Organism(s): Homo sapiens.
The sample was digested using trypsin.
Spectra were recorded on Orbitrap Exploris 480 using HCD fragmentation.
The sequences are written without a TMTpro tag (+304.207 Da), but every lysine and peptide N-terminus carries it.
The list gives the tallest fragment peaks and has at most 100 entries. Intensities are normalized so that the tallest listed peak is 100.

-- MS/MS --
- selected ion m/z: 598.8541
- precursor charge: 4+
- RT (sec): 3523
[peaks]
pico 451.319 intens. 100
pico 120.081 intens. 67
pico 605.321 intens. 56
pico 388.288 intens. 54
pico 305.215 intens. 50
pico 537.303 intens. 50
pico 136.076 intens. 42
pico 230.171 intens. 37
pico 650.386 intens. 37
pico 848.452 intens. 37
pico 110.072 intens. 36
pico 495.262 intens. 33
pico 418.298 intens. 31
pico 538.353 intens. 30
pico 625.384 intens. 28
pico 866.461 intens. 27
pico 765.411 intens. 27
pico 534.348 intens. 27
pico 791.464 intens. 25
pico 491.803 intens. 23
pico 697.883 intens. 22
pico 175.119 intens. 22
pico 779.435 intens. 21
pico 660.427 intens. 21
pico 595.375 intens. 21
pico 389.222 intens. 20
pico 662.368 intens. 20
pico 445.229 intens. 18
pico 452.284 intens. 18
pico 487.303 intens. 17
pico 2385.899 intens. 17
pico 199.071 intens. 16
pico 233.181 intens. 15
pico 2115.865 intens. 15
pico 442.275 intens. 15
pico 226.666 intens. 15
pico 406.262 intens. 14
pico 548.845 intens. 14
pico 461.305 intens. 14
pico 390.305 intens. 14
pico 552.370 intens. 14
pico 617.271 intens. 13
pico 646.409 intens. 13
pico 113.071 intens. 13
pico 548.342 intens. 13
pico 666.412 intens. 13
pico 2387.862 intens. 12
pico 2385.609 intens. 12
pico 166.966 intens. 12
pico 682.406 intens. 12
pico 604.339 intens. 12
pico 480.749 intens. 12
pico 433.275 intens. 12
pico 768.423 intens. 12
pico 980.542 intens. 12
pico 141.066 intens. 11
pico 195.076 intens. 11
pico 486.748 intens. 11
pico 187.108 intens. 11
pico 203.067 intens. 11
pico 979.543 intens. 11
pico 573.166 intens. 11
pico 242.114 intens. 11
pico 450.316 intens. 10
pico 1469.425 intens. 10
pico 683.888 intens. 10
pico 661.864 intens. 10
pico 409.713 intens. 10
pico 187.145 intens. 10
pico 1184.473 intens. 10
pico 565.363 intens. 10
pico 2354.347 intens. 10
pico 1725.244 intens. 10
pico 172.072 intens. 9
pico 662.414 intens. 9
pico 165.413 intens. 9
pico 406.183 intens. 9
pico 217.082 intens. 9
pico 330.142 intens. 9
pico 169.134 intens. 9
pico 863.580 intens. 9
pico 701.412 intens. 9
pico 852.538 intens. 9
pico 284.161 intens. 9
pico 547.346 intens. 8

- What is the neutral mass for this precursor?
  First m/z − 1.00728, then × 4: 2391.387 Da.

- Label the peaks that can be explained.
  451.319 -> y1 | 538.353 -> y2 | 595.375 -> y3 | 682.406 -> y4 | 406.262 -> b1 | 537.303 -> b2 | 650.386 -> b3 | 779.435 -> b4 | 866.461 -> b5 | 979.543 -> b6 | 848.452 -> b5-H2O | 305.215 -> tag ion | 980.542 -> b6 iso1

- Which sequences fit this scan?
  TMLESLIADKSGSK (very high, 99%)

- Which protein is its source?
  Cytoplasmic FMR1-interacting protein 1 (CYFIP1, Q7L576), residues 564 to 577; number of other genes with the same peptide: 1.

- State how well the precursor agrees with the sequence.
  By calculation the m/z is 598.8539, which means an error of +0.3 ppm.